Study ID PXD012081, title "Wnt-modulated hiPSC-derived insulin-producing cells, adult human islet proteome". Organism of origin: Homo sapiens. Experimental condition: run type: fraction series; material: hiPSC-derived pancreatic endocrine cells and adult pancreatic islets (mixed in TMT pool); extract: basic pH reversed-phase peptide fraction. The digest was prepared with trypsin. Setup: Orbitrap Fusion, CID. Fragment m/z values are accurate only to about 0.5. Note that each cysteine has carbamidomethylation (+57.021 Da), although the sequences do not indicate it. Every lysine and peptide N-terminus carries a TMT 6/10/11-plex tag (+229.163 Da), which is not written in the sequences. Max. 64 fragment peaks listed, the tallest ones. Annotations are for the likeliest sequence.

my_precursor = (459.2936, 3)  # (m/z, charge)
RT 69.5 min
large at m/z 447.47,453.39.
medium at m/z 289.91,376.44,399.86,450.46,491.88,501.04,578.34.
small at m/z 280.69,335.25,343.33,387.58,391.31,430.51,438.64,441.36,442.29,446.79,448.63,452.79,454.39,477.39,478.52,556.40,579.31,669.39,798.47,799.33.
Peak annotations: y3++ = 289.91 | b5++ = 399.86 | b6-H2O++ = 441.36 | b2 = 442.29 | b6++ = 450.46 | parent-H2O+++ = 453.39 | y2 = 477.39 | y2 isotope = 478.52 | b7-H2O++ = 491.88 | b7++ = 501.04 | b3 = 556.40 | y3 = 578.34 | y3 isotope = 579.31 | b4 = 669.39 | b5 = 798.47 | b5 isotope = 799.33
Assignment: LVNLETTK
Certainty: probable
Error: +7.4 ppm; Share of listed intensity explained: 63%; Cleavages seen: 6 of 7; Protein match: Protein disulfide-isomerase A2 (PDIA2, Q13087); Location: 338-345